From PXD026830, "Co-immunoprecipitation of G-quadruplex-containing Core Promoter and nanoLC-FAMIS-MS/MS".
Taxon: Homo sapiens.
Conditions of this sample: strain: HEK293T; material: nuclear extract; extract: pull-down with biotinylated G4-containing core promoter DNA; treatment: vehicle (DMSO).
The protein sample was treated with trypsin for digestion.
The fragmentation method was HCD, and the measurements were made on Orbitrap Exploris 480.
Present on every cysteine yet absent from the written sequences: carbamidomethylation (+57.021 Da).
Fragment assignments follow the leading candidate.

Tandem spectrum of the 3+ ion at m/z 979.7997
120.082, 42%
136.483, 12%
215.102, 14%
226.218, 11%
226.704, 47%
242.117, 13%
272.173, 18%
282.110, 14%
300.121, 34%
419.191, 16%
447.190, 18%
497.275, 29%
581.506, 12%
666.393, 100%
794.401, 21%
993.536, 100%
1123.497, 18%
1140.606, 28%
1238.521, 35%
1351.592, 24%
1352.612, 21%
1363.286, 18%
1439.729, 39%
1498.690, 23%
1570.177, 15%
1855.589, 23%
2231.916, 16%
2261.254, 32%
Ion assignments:
ion	m/z
y2	272.173
y6	666.393
y9	993.536
y9²⁺	497.275
y10	1140.606
y13	1439.729
b10	1123.497
b11	1238.521
b12	1351.592
b13	1498.690
internal DV	215.102
internal PSD-H2O	282.110
internal PSD	300.121
internal FPSD	447.190
immonium F	120.082
Ranked matches:
1. KTSFDQDSDVDIFPSDFPTEPPSLPR (prob. 0.90)
Modified residues: none
Precursor error: +1.9 ppm
Backbone bonds with an ion: 8 of 25
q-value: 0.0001
Taxon: Homo sapiens
Stretches of unproven order: K1-V10, P14-D16, P18-E20, P21-L24, P25-R26